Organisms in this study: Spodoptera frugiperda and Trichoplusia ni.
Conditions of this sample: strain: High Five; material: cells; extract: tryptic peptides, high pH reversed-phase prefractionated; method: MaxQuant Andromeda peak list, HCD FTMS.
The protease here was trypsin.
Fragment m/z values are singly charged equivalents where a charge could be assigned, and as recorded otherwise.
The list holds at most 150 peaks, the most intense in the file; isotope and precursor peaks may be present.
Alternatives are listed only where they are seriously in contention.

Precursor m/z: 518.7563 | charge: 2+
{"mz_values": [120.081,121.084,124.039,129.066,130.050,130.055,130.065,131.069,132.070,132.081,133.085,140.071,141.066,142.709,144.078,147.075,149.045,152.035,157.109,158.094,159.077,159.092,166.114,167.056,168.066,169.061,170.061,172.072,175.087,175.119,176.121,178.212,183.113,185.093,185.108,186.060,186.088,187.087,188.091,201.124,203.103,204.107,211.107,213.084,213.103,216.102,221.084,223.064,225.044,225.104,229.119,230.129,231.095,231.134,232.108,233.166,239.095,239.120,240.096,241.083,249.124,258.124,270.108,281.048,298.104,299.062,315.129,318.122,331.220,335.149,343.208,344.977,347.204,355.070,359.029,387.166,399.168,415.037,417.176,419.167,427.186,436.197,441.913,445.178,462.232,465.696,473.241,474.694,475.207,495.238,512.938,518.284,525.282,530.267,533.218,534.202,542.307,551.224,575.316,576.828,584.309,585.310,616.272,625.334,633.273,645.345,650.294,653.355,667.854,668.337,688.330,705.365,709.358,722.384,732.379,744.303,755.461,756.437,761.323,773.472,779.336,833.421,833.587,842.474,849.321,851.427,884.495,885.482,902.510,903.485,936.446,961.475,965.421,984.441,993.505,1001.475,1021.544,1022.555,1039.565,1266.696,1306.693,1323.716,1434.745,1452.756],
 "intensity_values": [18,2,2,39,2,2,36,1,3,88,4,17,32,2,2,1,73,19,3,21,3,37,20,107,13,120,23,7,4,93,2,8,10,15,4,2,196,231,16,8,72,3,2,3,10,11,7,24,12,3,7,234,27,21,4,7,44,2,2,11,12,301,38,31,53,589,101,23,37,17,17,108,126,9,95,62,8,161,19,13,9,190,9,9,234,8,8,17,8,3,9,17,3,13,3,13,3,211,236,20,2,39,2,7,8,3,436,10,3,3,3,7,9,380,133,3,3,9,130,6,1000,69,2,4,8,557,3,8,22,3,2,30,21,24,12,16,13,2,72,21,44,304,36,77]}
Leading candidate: GQEFIDATR
Probability: 0.99
Runners-up: none
Calculated mass: 1035.4985 Da
Matched intensity: 27%
Ions assigned: 851.427 y7; 722.384 y6; 575.316 y5; 462.232 y4; 186.088 b2; 347.204 y3; 169.061 b2-NH3; 315.129 b3; 175.119 y1; 833.421 y7-H2O; 298.104 b3-NH3; 961.475 y8-H2O; 158.094 a2; 120.081 imm. F; 157.109 y1-H2O; 176.121 y1 M+1; 121.084 imm. F M+1